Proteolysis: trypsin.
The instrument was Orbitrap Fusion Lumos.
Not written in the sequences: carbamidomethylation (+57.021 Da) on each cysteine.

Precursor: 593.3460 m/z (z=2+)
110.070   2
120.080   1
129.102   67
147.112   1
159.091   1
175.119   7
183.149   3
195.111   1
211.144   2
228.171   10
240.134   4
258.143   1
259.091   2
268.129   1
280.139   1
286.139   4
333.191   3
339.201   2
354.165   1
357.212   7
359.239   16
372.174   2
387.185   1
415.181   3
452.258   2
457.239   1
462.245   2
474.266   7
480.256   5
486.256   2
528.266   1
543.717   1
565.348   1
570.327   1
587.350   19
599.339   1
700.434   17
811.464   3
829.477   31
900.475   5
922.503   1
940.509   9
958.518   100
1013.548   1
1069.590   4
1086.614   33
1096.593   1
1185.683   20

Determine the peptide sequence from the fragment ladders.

For precursor m/z 593.3460 and charge 2+: neutral mass 1184.677 Da.

y series, read from the C-terminus, starting from water plus a proton (19.018):
y1 175.119: +156.101 = R
y3 359.239: +184.120 = a gap that fits A + L/I (order open)
y4 474.266: +115.027 = D
y5 587.350: +113.084 = L/I
y6 700.434: +113.084 = L/I
y7 829.477: +129.043 = E
y8 958.518: +129.041 = E
y9 1086.614: +128.096 = K
Gap from the last y ion to MH+: 99.07 = V

We read the b series from the N-terminus, starting from a proton (1.007):
b2 228.171: +227.164 = a gap that fits K + V (order open)
b3 357.212: +129.041 = E
b4 486.256: +129.044 = E
b5 599.339: +113.083 = L/I

What the steps support is VKEELLD<184.120>R; they leave the rest open. L is written for L/I.

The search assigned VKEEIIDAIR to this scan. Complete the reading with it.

- AI: calculated 184.121, observed 184.120
Total: 1184.676 Da calculated, 1184.677 Da from the precursor.

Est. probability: 0.99
Assignments: {"y1": 175.119, "b2-NH3": 211.144, "b2": 228.171, "KE-H2O internal": 240.134, "KE internal": 258.143, "EE internal": 259.091, "b3-H2O": 339.201, "EEI-H2O internal": 354.165, "b3": 357.212, "y3": 359.239, "EEI internal": 372.174, "KEE internal": 387.185, "y4-NH3": 457.239, "y4": 474.266, "b4": 486.256, "y5-NH3": 570.327, "y5": 587.350, "b5": 599.339, "y6": 700.434, "y7-H2O": 811.464, "y7": 829.477, "y8-H2O": 940.509, "y8": 958.518, "y9-NH3": 1069.590, "y9": 1086.614, "prec": 1185.683}